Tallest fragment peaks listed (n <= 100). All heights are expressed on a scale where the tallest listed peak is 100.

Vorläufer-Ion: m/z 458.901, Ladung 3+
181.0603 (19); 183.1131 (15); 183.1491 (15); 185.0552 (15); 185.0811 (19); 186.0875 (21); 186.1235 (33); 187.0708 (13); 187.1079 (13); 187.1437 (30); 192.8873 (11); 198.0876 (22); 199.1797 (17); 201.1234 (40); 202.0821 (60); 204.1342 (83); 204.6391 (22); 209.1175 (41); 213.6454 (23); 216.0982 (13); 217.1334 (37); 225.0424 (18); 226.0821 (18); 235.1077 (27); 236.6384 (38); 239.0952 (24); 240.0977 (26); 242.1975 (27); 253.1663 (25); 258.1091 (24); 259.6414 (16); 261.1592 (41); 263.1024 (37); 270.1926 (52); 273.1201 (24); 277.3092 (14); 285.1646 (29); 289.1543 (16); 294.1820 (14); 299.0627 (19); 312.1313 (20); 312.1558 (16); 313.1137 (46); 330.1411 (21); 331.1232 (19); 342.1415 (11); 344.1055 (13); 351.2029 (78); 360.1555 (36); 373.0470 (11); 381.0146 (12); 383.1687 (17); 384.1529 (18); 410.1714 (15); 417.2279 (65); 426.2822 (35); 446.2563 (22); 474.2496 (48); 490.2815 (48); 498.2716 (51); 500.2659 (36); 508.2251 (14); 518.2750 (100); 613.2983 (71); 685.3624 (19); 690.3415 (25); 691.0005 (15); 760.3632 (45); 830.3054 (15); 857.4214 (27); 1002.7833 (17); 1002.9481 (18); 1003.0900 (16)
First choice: RIM(ox)TPFDFFGK
Match confidence: firm, 99%
Cleavages seen: 8 of 10
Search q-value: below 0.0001
From protein: Serine protease (CT1447, Q8KCH4)
Protein's organism: Chlorobaculum tepidum
Order taken from the database: R1-I2, G10-K11
Matched peaks: 186.1235 -> y2-H2O, 187.1079 -> y2-NH3, 204.1342 -> y2, 209.1175 -> b3(2+), 242.1975 -> a2, 253.1663 -> b2-NH3, 259.6414 -> b4(2+), 270.1926 -> b2, 351.2029 -> y3, 360.1555 -> internal PFD, 410.1714 -> internal FDF, 417.2279 -> b3, 490.2815 -> a4, 498.2716 -> y4, 500.2659 -> b4-H2O, 518.2750 -> b4, 613.2983 -> y5, 760.3632 -> y6, 857.4214 -> y7

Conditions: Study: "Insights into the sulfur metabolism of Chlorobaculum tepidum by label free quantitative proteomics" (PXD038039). Species sampled: Chlorobaculum tepidum TLS. Sample details: material: whole cell lysate; time: 40 hours post incubation. Proteins were subjected to digestion with trypsin. The spectra were recorded with HCD fragmentation.